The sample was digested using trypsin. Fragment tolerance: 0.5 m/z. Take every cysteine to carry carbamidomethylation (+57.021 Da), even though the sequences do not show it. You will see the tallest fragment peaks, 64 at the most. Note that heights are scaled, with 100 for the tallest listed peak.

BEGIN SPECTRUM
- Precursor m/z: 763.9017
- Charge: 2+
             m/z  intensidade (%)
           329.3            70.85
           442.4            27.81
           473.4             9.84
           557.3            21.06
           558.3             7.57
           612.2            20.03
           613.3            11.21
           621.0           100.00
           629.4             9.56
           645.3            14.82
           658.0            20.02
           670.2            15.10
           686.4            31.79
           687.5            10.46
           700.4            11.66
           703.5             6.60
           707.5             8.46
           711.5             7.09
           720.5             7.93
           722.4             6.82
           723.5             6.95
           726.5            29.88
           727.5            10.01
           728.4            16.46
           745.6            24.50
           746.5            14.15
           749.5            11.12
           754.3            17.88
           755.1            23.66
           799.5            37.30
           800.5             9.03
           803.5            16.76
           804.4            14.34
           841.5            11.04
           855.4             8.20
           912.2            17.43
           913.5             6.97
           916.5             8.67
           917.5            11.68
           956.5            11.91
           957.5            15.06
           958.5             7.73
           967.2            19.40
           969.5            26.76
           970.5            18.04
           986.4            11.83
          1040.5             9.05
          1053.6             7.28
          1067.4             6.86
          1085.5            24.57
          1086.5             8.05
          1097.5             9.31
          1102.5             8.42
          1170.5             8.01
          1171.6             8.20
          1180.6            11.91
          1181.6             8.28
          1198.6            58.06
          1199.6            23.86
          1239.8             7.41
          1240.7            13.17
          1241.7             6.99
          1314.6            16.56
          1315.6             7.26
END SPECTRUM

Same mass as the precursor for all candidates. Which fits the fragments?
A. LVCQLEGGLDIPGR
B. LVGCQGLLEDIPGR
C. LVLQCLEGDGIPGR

Answer B: LVGCQGLLEDIPGR. Ion matches (b and y): 13 for A, 16 for B and 10 for C.

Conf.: 99%
Peaks accounted for: 329.3: y3; 1198.6: b11; 799.5: y7; 686.4: y6; 442.4: y4; 969.5: y9; 1085.5: b10; 1199.6: b11 13C; 755.1: parent-H2O++; 557.3: y5; 658.0: y12++; 1314.6: y12; 728.4: b7; 1180.6: b11-H2O; 700.4: a7; 841.5: b8; 687.5: y6 13C; 629.4: y11++; 1097.5: y10; 800.5: y7 13C; 707.5: y13++; 1181.6: b11-H2O 13C; 1086.5: b10 13C; 558.3: b5; 1239.8: y11-H2O; 1315.6: y12 13C; 1067.4: b10-H2O